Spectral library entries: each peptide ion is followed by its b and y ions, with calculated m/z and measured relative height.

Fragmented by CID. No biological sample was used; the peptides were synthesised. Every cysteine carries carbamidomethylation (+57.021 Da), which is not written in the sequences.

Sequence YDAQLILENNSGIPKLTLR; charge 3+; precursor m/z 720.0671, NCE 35
279.098 0.07 b2;
350.135 0.04 b3;
364.245 0.10 y6²⁺;
389.251 0.02 y3;
420.787 0.03 y7²⁺;
449.298 0.02 y8²⁺;
478.193 0.07 b4;
492.814 0.02 y9²⁺;
502.335 0.04 y4;
549.835 0.04 y10²⁺;
591.277 0.17 b5;
606.857 0.17 y11²⁺;
630.430 0.01 y5;
671.378 0.52 y12²⁺;
704.361 0.19 b6;
727.482 0.32 y6;
784.462 1.00 y14²⁺;
817.445 0.08 b7;
841.004 0.62 y15²⁺;
897.588 0.04 y8;
905.033 0.17 y16²⁺;
940.552 0.26 y17²⁺;
946.488 0.03 b8;
984.620 0.02 y9;
998.065 0.05 y18²⁺;
1431.711 0.02 b13

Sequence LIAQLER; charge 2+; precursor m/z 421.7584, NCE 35
175.119 0.02 y1;
227.175 0.29 b2;
298.213 0.05 b3;
304.162 0.04 y2;
308.674 0.02 y5²⁺;
365.216 0.01 y6²⁺;
417.246 0.04 y3;
539.355 0.02 b5;
545.304 0.08 y4;
616.341 1.00 y5;
668.398 0.02 b6;
729.425 0.03 y6

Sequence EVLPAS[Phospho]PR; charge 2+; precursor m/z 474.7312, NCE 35
175.119 0.09 y1;
229.118 0.14 b2;
272.172 0.14 y2;
304.134 1.00 y5²⁺;
342.202 0.15 b3;
360.676 0.45 y6²⁺;
410.210 0.04 y7²⁺;
439.170 0.10 y3;
510.207 0.06 y4;
607.260 0.93 y5;
677.291 0.01 b6;
720.344 0.14 y6;
774.343 0.03 b7

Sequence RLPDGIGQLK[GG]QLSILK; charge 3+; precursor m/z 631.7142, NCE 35
260.197 0.26 y2;
270.192 0.16 b2;
287.202 0.01 y5²⁺;
326.692 0.02 b6²⁺;
355.203 0.08 b7²⁺;
367.245 0.02 b3;
373.281 0.20 y3;
419.233 0.09 b8²⁺;
460.313 0.72 y4;
472.300 0.39 y7²⁺;
475.775 0.20 b9²⁺;
482.272 0.55 b4;
528.842 0.40 y8²⁺;
539.294 0.38 b5;
573.397 0.41 y5;
592.872 0.08 y9²⁺;
596.844 0.29 b10²⁺;
621.382 0.17 y10²⁺;
652.378 1.00 b6;
660.873 0.16 b11²⁺;
677.924 0.07 y11²⁺;
701.456 0.76 y6;
706.435 0.34 y12²⁺;
709.399 0.49 b7;
717.415 0.40 b12²⁺;
760.931 0.19 b13²⁺;
763.949 0.01 y13²⁺;
812.475 0.16 y14²⁺;
817.473 0.35 b14²⁺;
837.458 0.71 b8;
869.017 0.03 y15²⁺;
874.015 0.40 b15²⁺;
943.594 0.66 y7;
950.542 0.50 b9;
1056.678 0.23 y8;
1184.736 0.02 y9;
1192.680 0.03 b10;
1241.758 0.06 y10;
1320.738 0.01 b11

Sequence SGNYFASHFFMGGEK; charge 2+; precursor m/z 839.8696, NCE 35
259.104 0.03 b3;
276.155 0.01 y2;
333.177 0.04 y3;
390.198 0.13 y4;
422.167 0.13 b4;
476.721 0.02 y8²⁺;
506.220 0.07 b9²⁺;
520.237 0.03 y9²⁺;
521.239 0.20 y5;
555.755 0.05 y10²⁺;
569.235 0.10 b5;
579.754 0.02 b10²⁺;
629.290 0.14 y11²⁺;
640.273 0.06 b6;
645.274 0.01 b11²⁺;
668.307 0.35 y6;
673.785 0.04 b12²⁺;
702.296 0.03 b13²⁺;
710.821 0.27 y12²⁺;
727.305 0.08 b7;
766.817 0.12 b14²⁺;
767.843 0.27 y13²⁺;
796.354 0.13 y14²⁺;
815.376 0.49 y7;
864.363 0.15 b8;
952.435 0.51 y8;
1011.432 0.22 b9;
1039.467 0.86 y9;
1110.504 1.00 y10;
1158.500 0.19 b10;
1257.572 0.54 y11;
1289.541 0.18 b11;
1346.562 0.07 b12;
1403.584 0.04 b13;
1420.635 0.07 y12;
1532.626 0.15 b14

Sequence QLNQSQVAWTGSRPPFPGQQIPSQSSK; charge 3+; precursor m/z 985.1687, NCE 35
356.193 0.01 b3;
449.235 0.02 y4;
484.251 0.02 b4;
536.267 0.04 y5;
571.283 0.02 b5;
633.320 0.40 y6;
652.336 0.01 y12²⁺;
699.342 0.02 b6;
700.862 0.01 y13²⁺;
728.868 0.03 b13²⁺;
746.404 0.08 y7;
749.388 0.28 y14²⁺;
777.395 0.02 b14²⁺;
798.410 0.04 b7;
825.921 0.03 b15²⁺;
827.439 0.11 y15²⁺;
869.448 0.09 b8;
870.955 0.12 y16²⁺;
874.463 0.04 y8;
899.466 0.82 y17²⁺;
947.982 0.06 b17²⁺;
949.990 0.93 y18²⁺;
976.492 0.22 b18²⁺;
1002.521 0.02 y9;
1040.522 0.06 b19²⁺;
1043.029 0.93 y19²⁺;
1055.527 0.06 b9;
1059.543 0.03 y10;
1078.548 1.00 y20²⁺;
1104.551 0.03 b20²⁺;
1128.082 0.50 y21²⁺;
1156.575 0.27 b10;
1161.093 0.15 b21²⁺;
1192.111 0.24 y22²⁺;
1213.596 0.02 b11;
1235.627 0.46 y23²⁺;
1253.135 0.03 b23²⁺;
1299.657 0.18 y24²⁺;
1300.628 0.07 b12;
1317.165 0.02 b24²⁺;
1356.678 0.70 y25²⁺;
1360.681 0.02 b25²⁺;
1400.717 0.02 y13;
1404.197 0.04 b26²⁺;
1456.729 0.08 b13;
1497.770 0.09 y14;
1797.903 0.01 b16

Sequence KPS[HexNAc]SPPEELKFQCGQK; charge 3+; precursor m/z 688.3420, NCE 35
226.155 0.04 b2;
332.193 0.02 y3;
384.179 0.04 y6²⁺;
448.226 0.04 y7²⁺;
492.223 0.08 y4;
504.768 0.48 y8²⁺;
516.266 0.02 b3;
569.290 0.23 y9²⁺;
584.790 0.06 b9²⁺;
603.298 0.05 b4;
620.282 0.08 y5;
648.838 0.03 b10²⁺;
682.337 0.02 y11²⁺;
722.372 0.04 b11²⁺;
730.864 0.14 y12²⁺;
767.350 0.45 y6;
774.380 0.12 y13²⁺;
786.401 0.01 b12²⁺;
866.417 1.00 b13²⁺;
895.445 0.12 y7;
919.435 0.08 y14²⁺;
926.447 0.05 b7;
958.957 0.08 b15²⁺;
967.962 0.26 y15²⁺;
1008.530 0.03 y8;
1055.489 0.10 b8;
1137.572 0.02 y9;
1168.573 0.07 b9;
1296.668 0.01 b10;
1460.720 0.02 y12

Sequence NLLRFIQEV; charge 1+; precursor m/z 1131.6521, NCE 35
341.218 0.04 b3;
375.187 0.03 y3;
488.271 0.02 y4;
497.319 0.27 b4;
635.340 0.02 y5;
644.388 0.10 b5;
757.472 0.11 b6;
791.441 0.10 y6;
885.531 0.19 b7;
904.525 0.06 y7;
1014.573 1.00 b8;
1017.609 0.07 y8

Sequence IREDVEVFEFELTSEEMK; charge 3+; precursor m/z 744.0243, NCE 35
257.635 0.03 b4²⁺;
270.192 0.04 b2;
278.153 0.12 y2;
307.169 0.01 b5²⁺;
362.663 0.01 y6²⁺;
371.690 0.02 b6²⁺;
399.235 0.03 b3;
407.196 0.27 y3;
419.205 0.04 y7²⁺;
483.726 0.02 y8²⁺;
494.759 0.09 b8²⁺;
514.262 0.07 b4;
536.238 0.58 y4;
557.260 0.14 y9²⁺;
559.280 0.30 b9²⁺;
613.330 0.13 b5;
621.782 0.10 y10²⁺;
623.271 0.91 y5;
632.814 0.19 b10²⁺;
695.316 0.10 y11²⁺;
697.335 0.89 b11²⁺;
724.318 1.00 y6;
753.877 0.15 b12²⁺;
804.401 0.90 b13²⁺;
809.371 0.05 y13²⁺;
837.402 0.42 y7;
841.441 0.24 b7;
847.917 0.67 b14²⁺;
858.905 0.03 y14²⁺;
912.439 0.70 b15²⁺;
916.419 0.05 y15²⁺;
966.445 0.15 y8;
976.960 0.62 b16²⁺;
988.510 0.14 b8;
1042.480 0.95 b17²⁺;
1058.991 0.04 y17²⁺;
1113.513 0.17 y9;
1117.552 0.18 b9;
1242.556 0.07 y10;
1264.621 0.02 b10;
1393.663 0.04 b11

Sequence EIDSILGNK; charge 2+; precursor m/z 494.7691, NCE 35
243.134 0.09 b2;
261.156 0.07 y2;
318.177 1.00 y3;
358.161 0.04 b3;
373.706 0.22 y7²⁺;
430.248 0.02 y8²⁺;
431.261 0.87 y4;
544.345 0.22 y5;
558.277 0.05 b5;
631.377 0.24 y6;
671.361 0.05 b6;
746.404 0.33 y7